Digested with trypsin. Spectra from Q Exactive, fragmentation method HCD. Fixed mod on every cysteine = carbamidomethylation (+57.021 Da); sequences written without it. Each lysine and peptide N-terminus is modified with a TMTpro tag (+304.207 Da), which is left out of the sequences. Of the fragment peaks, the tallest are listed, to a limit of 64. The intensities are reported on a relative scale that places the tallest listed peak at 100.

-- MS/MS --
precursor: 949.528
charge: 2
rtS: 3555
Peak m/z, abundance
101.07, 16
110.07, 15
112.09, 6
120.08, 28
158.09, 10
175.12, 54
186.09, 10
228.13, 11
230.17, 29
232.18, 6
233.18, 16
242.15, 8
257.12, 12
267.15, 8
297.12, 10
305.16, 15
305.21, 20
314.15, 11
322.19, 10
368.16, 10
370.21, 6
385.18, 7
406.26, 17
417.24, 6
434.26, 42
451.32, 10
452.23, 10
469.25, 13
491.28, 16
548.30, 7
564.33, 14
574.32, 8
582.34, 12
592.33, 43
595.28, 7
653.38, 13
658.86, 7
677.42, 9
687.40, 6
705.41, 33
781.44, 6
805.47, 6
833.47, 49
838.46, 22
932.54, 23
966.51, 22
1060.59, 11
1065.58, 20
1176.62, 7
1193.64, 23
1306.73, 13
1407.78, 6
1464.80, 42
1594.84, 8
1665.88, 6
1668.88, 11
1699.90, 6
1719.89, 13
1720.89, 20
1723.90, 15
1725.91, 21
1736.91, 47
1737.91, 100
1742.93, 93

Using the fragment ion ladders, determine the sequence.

Neutral mass 1897.041 Da (precursor m/z 949.528, 2+).

The y series is read from the C-terminus and starts from water plus a proton (19.018):
y1 175.12: +156.10 = R
y2 322.19: +147.07 = F
y3 469.25: +147.06 = F
y4 582.34: +113.09 = L/I
y5 653.38: +71.04 = A
y6 781.44: +128.06 = Q
y7 838.46: +57.02 = G
y8 966.51: +128.05 = Q
y9 1065.58: +99.07 = V
y10 1193.64: +128.06 = Q
y11 1306.73: +113.09 = L/I
y12 1407.78: +101.05 = T
y13 1464.80: +57.02 = G
From the final y ion to the whole peptide (MH+): 433.25 = E with the terminal +304.21

b ladder, starting at 1.007 for a proton, read from the N-terminus:
b1 434.26: +433.25 = E with the terminal +304.21
b2 491.28: +57.02 = G
b3 592.33: +101.05 = T
b4 705.41: +113.08 = L/I
b5 833.47: +128.06 = Q
b6 932.54: +99.07 = V
b7 1060.59: +128.05 = Q

The matching sequence is EGTIQVQGQALFFR, which has a calculated mass of 1897.038 Da. These steps cannot tell L from I.

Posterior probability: 0.99
Explained peaks:
- immonium Q, 101.07
- immonium R-NH3, 112.09
- immonium F, 120.08
- y1-NH3, 158.09
- y1, 175.12
- int QG, 186.09
- int QV, 228.13
- int IQ, 242.15
- int GQA, 257.12
- y2-NH3, 305.16
- intact tag, 305.21
- int QGQ, 314.15
- y2, 322.19
- int GQAL, 370.21
- int QGQA, 385.18
- a1, 406.26
- b1, 434.26
- y3-NH3, 452.23
- y3, 469.25
- b2, 491.28
- a3, 564.33
- b3-H2O, 574.32
- y4, 582.34
- b3, 592.33
- y5, 653.38
- a4, 677.42
- b4-H2O, 687.40
- b4, 705.41
- y6, 781.44
- a5, 805.47
- b5, 833.47
- y7, 838.46
- b6, 932.54
- y8, 966.51
- b7, 1060.59
- y9, 1065.58
- y10-NH3, 1176.62
- y10, 1193.64
- y11, 1306.73
- y12, 1407.78
- y13, 1464.80